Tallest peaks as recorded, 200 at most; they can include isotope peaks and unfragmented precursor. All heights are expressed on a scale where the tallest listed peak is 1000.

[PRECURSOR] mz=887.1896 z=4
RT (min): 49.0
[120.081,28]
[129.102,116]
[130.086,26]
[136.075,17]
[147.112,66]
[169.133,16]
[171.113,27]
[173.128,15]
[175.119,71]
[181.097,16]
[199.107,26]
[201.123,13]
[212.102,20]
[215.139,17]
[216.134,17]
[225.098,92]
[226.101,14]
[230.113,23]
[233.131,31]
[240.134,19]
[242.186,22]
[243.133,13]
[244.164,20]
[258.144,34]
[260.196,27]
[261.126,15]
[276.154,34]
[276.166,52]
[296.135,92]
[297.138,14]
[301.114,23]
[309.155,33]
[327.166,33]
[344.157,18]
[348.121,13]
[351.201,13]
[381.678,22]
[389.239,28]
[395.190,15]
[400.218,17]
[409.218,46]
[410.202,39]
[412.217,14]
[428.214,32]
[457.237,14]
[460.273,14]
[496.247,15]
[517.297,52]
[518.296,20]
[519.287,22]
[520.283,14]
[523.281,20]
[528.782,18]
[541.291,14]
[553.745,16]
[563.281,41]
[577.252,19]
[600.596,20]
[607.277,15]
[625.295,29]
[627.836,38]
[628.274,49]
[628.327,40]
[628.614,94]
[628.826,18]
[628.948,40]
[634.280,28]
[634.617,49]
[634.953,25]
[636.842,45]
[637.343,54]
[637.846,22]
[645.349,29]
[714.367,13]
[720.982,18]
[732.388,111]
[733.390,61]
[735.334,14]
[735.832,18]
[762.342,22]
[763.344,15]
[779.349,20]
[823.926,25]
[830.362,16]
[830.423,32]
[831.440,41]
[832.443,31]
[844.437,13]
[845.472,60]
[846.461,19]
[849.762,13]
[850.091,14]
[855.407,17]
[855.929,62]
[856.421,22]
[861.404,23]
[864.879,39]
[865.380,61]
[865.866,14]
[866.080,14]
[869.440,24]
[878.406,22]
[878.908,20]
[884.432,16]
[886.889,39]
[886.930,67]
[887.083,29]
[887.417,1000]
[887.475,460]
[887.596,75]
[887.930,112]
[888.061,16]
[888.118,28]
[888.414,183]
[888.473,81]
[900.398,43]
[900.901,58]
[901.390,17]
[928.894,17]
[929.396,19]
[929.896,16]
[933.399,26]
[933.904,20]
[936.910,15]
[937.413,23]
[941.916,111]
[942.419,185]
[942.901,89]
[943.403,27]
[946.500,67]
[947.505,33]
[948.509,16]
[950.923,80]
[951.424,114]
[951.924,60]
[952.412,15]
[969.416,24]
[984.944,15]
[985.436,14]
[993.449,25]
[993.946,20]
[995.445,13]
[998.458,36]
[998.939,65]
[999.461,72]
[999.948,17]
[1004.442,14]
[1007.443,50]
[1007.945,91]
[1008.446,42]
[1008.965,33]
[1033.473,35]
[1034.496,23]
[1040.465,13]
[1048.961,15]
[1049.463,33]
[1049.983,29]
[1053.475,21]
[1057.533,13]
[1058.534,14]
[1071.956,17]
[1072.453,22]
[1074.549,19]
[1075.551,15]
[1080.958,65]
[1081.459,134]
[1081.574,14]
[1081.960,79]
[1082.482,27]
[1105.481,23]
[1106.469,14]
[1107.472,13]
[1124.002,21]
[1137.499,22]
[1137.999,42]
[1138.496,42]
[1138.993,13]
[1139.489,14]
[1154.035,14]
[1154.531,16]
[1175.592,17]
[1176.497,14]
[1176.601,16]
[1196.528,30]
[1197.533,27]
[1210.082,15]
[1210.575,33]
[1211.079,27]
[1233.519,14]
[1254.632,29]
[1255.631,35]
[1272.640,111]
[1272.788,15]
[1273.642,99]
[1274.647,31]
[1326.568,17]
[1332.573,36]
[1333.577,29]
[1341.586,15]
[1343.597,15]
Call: SHAISEHVEDAGVHSGDATLM[Oxidation]LPTQTISQGAIEK - 99%
Mods: oxidation on M21; Molecular formula: C149H241N43O55S; Calculated mass: 3544.7104 Da; Share of listed intensity explained: 29%; Source protein: Carbamoyl-phosphate synthase [ammonia], mitochondrial (CPS1, P31327); Precursor neutral mass: 3544.729 Da; Order not fixed by the main ion series: S1-H2, V8-D10, A11-H14, S15-D17, L20-M21, P23-T26
Identified fragments: 147.112 [y1+], 276.154 [y2+], 389.239 [y3+], 460.273 [y4+], 517.297 [y5+], 645.349 [y6+], 732.388 [y7+], 845.472 [y8+], 636.842 [y12++], 225.098 [b2+], 296.135 [b3+], 409.218 [b4+], 496.247 [b5+], 625.295 [b6+], 762.342 [b7+], 381.678 [b7++], 1105.481 [b10+], 735.334 [b14++], 864.879 [b17++], 900.398 [b18++], 600.596 [b18+++], 950.923 [b19++], 634.280 [b19+++], 720.982 [b21+++], 129.102 [y1-H2O+], 130.086 [y1-NH3+], 258.144 [y2-H2O+], 628.327 [y6-NH3+], 714.367 [y7-H2O+], 528.782 [y10-H2O++], 627.836 [y12-H2O++], 607.277 [b6-H2O+], 941.916 [b19-H2O++], 998.458 [b20-H2O++], 309.155 [int(PTQ-H2O)], 327.166 [int(PTQ)], 344.157 [int(SQGA)], 428.214 [int(PTQT)], 226.101 [b2+ M+1], 297.138 [b3+ M+1], 518.296 [y5+ M+1], 634.617 [b19+++ M+1], 634.953 [b19+++ M+2], 637.343 [y12++ M+1], 637.846 [y12++ M+2], 733.390 [y7+ M+1], 735.832 [b14++ M+1], 763.344 [b7+ M+1], 865.380 [b17++ M+1], 900.901 [b18++ M+1], 942.419 [b19-H2O++ M+1], 951.424 [b19++ M+1], 951.924 [b19++ M+2]

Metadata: Sample organism: Homo sapiens. Experimental condition: clinical group: histologically normal; time: fetal; material: liver; extract: basic reversed-phase peptide fractionation; method: basic reversed-phase fractionation, LTQ Orbitrap Elite; fraction: 07. Frag. method: HCD.